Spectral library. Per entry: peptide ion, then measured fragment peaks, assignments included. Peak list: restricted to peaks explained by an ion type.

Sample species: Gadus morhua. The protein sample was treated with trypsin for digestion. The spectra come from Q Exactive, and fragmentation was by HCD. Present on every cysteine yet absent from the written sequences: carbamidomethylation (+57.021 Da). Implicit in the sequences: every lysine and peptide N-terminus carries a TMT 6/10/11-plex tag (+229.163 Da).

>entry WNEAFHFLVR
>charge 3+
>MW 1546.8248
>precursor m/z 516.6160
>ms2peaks
(110.072 100) <H immonium>,
(120.081 53) <F immonium>,
(158.092 6) <y1-17>,
(159.091 4) <W immonium>,
(175.119 32) <y1>,
(230.170 34) <tag ion>,
(233.165 6) <int(FL-28)>,
(244.092 3) <int(NE)>,
(257.139 11) <int(FH-28)>,
(257.160 9) <y2-17>,
(261.159 8) <int(FL)>,
(274.187 7) <y2>,
(285.134 20) <int(FH)>,
(336.202 19) <y5^2+>,
(370.244 4) <y3-17>,
(387.271 22) <y3>,
(398.218 4) <int(HFL)>,
(416.249 12) <b1>,
(432.202 4) <int(FHF)>,
(502.297 4) <a2>,
(507.753 5) <b6^2+>,
(530.292 39) <b2>,
(534.339 71) <y4>,
(631.340 18) <a3>,
(659.335 68) <b3>,
(671.398 32) <y5>,
(702.377 12) <a4>,
(730.372 56) <b4>,
(818.467 14) <y6>,
(849.445 14) <a5>,
(877.440 27) <b5>,
(889.503 4) <y7>,
(1132.588 4) <y9>
//
ID confidence: 99%